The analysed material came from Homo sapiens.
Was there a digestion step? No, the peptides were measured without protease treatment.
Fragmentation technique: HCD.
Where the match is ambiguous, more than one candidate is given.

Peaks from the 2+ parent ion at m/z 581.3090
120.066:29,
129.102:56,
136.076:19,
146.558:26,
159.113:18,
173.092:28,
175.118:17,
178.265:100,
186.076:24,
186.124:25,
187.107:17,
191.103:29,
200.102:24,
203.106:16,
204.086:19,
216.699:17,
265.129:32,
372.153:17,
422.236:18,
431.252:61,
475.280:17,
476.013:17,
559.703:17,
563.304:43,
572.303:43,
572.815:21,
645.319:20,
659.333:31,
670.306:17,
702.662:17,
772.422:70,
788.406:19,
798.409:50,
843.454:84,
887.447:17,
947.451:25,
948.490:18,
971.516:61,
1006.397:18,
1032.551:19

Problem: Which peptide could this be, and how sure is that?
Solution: KVTQDSLAQAT - secure

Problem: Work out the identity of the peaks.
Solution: 120.07 (y1), 173.09 (y2-H2O), 191.10 (y2), 422.24 (b8^2), 572.30 (b5), 659.33 (b6), 772.42 (b7), 843.45 (b8), 971.52 (b9)